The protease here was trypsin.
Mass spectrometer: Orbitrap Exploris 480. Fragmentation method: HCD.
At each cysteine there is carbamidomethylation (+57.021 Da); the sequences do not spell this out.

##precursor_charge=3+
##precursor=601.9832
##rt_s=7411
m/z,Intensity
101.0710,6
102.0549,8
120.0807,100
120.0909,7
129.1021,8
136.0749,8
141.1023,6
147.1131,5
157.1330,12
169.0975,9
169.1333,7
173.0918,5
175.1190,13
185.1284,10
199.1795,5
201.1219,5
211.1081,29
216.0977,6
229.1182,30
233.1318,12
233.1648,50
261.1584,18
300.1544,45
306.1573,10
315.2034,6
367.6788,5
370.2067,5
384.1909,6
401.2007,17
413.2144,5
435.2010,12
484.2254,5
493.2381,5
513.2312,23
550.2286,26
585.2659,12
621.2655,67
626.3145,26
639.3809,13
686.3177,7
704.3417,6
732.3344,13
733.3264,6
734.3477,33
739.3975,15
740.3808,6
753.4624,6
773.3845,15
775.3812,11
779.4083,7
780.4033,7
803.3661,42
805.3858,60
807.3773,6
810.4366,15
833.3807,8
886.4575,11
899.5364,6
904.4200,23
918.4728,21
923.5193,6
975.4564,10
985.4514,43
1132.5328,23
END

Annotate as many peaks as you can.
ion	m/z
imm(Q)	101.0710
imm(E)	102.0549
imm(F)	120.0807
PA-CO internal	141.1023
LA-CO internal	157.1330
PA internal	169.0975
y1	175.1190
LA internal	185.1284
SQ internal	216.0977
a2	233.1648
b2	261.1584
IAD internal	300.1544
y2	306.1573
y6²⁺	367.6788
y3	435.2010
PASQE internal	513.2312
y4	550.2286
y5	621.2655
PASQEL internal	626.3145
y6	734.3477
b7	773.3845
y7	805.3858
b8	886.4575
y8	918.4728

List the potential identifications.
#1 LFPASQELLAIADEMR	0.99

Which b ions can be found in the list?
b2, b7 and b8.